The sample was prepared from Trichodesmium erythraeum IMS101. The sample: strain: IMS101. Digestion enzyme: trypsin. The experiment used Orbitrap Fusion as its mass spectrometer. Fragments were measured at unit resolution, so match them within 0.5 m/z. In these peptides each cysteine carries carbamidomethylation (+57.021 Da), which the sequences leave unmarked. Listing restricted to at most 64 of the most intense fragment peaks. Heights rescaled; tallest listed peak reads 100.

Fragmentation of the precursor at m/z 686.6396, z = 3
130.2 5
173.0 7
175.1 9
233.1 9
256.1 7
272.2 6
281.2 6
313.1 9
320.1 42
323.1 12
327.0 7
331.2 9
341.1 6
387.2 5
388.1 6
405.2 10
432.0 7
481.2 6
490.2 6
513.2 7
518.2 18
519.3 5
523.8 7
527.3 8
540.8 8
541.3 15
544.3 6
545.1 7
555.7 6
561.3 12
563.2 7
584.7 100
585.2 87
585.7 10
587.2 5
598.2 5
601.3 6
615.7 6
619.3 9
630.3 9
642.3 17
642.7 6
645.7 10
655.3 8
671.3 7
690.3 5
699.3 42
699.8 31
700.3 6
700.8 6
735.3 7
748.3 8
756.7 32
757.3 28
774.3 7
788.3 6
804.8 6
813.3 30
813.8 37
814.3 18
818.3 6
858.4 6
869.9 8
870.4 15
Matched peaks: 175.1 -> y1+ +R, 331.2 -> y2+ +R, 561.3 -> y4+ +TE, 541.3 -> y8++, 584.7 -> y9++ +S, 642.3 -> y10++ +N(deam), 699.3 -> y12++ +GG, 756.7 -> y13++ +D, 813.8 -> y14++ +I, 870.4 -> y15++ +I, 173.0 -> b2+ +GD, 320.1 -> b3+ +M(ox), 313.1 -> y2-H2O+, 544.3 -> y4-NH3+, 405.2 -> a4+, 518.2 -> a5+
Ranking:
* GDM(ox)IIDGGN(deam)SLYEDTERR: 0.95
PTMs: oxidation on M3 and deamidation on N9 | Elemental formula: C83H132N24O35S | Precursor mass error: -1.8 ppm | Share of listed intensity explained: 44% | From protein: 6-phosphogluconate dehydrogenase, decarboxylating (Tery_1834, Q114I4) | Position in protein: 95-112 | Residues whose order the peaks leave open: G1-D2, L11-D14, T15-E16